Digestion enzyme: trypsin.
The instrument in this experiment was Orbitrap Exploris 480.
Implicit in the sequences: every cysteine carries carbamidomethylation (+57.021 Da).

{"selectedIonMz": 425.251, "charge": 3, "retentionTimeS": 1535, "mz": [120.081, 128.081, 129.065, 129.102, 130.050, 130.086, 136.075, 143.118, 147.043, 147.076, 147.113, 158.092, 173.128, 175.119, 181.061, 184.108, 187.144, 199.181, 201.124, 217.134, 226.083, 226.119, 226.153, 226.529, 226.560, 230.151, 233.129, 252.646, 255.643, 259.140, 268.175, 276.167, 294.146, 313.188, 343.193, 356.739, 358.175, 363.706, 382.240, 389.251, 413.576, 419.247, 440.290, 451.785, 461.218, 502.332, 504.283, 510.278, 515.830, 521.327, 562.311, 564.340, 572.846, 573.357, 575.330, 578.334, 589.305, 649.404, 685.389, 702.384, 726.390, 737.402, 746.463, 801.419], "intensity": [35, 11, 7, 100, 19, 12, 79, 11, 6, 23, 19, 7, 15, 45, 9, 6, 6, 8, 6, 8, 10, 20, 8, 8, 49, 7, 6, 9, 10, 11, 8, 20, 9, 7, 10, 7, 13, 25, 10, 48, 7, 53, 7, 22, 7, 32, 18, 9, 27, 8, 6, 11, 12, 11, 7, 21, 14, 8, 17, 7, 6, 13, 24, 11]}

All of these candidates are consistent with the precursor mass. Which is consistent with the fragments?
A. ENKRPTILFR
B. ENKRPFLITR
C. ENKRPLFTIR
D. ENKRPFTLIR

B.

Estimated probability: 99%
Fragment ions: 175.119 y1; 276.167 y2; 389.251 y3; 502.332 y4; 649.404 y5; 746.463 y6; 451.785 y7^2; 515.830 y8^2; 572.846 y9^2; 382.240 y9^3; 158.092 y1-NH3; 259.140 y2-NH3; 564.340 y9-NH3^2; 226.083 b2-H2O; 510.278 b4-H2O; 255.643 b4-H2O^2; 419.247 prec-H2O^3; 120.081 immonium F